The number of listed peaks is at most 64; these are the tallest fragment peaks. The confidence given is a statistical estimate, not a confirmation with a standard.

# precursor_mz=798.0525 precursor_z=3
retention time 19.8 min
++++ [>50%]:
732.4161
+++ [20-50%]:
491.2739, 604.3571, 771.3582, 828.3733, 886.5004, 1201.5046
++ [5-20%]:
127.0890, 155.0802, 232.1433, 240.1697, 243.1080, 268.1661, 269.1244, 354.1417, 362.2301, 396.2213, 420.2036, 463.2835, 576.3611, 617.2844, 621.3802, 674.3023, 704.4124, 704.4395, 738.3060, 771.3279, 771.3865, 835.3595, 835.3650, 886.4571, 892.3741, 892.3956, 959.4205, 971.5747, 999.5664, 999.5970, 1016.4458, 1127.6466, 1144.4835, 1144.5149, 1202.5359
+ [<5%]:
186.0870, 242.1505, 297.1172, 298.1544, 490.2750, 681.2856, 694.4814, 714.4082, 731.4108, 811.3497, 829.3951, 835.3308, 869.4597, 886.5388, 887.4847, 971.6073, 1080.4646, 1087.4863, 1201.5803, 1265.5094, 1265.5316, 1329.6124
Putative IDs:
  (itraq8)-GELQPGIQGGAGMGPGGGM(ox)GMGR (probable)
  (itraq8)-GELQPGIQGGAGMGPGGGMGM(ox)GR (outside chance)
Modified residues: an iTRAQ 8-plex tag on the N-terminus and oxidation on M19 | Molecular formula: C90[13C]7H162N31[15N]O32S3 | Calculated mass: 2391.1400 Da | Precursor mass error: -1.8 ppm | From protein: Dinitrogenase iron-molybdenum cofactor (TEU_10225, A0A097QW29) | Position in protein: 108-130 | Neutral mass: 2391.136 Da | Order taken from the database: P5-G6, G9-M13, G17-M19, G20-M21, G22-R23
Ions assigned, taking the likeliest candidate: y2 +GR 232.1433; y4 +GM 420.2036; y7 +GGM(ox) 681.2856; y8 +G 738.3060; y9 +P 835.3595; y10 +G 892.3741; y15 1265.5094; b1 +(itraq8)-G 362.2301; b2 +E 491.2739; b3 +L 604.3571; b4 +Q 732.4161; b6 +PG 886.5004; b7 +I 999.5664; b8 +Q 1127.6466; y7-CH4SO 617.2844; y8-CH4SO 674.3023; y9-CH4SO 771.3582; y10-CH4SO 828.3733; y11-CH4SO 959.4205; y12-CH4SO 1016.4458; b4-H2O 714.4082; b6-NH3 869.4597; a2 463.2835; a3 576.3611; internal-PG 155.0802; internal-QG 186.0870; internal-LQ 242.1505; internal-QGG 243.1080; internal-PGI 268.1661; internal-GPGG 269.1244; internal-LQPG 396.2213

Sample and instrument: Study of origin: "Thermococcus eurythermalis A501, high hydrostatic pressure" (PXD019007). Material from Thermococcus eurythermalis was analysed. Quantitative proteomics of the hyperthermophilic, piezophilic archaeon Thermococcus eurythermalis A501 under extreme stresses, here high hydrostatic pressure. Cells grown at 40 MPa (at 85°C and 95°C) were compared with the optimal condition (85°C, pH 7, 2.3% NaCl, 10 MPa), using quadruplicate cultures and 8-plex iTRAQ labelling. Conditions of this sample: strain: A501; material: cells; medium: Thermococcales rich medium; genome: CP008887-CP008888. Proteins were subjected to digestion with trypsin. Measurements were performed with TripleTOF 5600 as the instrument.